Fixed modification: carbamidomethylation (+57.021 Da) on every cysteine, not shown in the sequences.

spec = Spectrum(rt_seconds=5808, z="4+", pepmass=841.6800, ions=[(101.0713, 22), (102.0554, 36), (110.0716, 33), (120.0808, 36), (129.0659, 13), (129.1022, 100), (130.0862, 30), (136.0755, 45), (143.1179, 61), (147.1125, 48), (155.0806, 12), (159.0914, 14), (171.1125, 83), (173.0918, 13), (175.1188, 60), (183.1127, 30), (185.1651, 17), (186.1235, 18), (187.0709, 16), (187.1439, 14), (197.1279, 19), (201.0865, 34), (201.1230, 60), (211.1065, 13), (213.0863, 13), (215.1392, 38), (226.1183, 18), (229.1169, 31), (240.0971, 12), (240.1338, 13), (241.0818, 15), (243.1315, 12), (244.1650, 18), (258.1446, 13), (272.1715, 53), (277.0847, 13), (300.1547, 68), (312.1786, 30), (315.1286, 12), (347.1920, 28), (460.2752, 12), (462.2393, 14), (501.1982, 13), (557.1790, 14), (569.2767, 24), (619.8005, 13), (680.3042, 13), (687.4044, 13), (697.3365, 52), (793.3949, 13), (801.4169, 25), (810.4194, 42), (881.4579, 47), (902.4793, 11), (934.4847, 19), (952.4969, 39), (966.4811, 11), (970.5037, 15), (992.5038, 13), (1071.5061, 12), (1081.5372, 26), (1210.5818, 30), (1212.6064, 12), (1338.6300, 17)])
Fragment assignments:
* 101.0713 = Imm-Q
* 102.0554 = Imm-E
* 110.0716 = Imm-H
* 143.1179 = a2
* 171.1125 = b2
* 175.1188 = y1
* 300.1547 = b3
* 312.1786 = y2
* 315.1286 = int(GEQ)
* 569.2767 = y4
* 680.3042 = y5-NH3
* 697.3365 = y5
* 793.3949 = y6-NH3
* 810.4194 = y6
* 881.4579 = y7
* 934.4847 = y8-H2O
* 952.4969 = y8
* 1081.5372 = y9
* 1210.5818 = y10
* 1338.6300 = y11
Proposed peptide: VAEVEGEQVDNKAKLEATLQEEAAIQQEHR as its M+1 isotope (prob. 85%)
Mods: none
Matched intensity: 42%
Observed mass: 3362.691 Da (M+1 peak)
Order not shown by the fragments: V1-A2, V4-L19, Q27-E28

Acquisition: In terms of species, the sample is from Homo sapiens. Peptides were generated by digestion with trypsin. Dissociation method: HCD.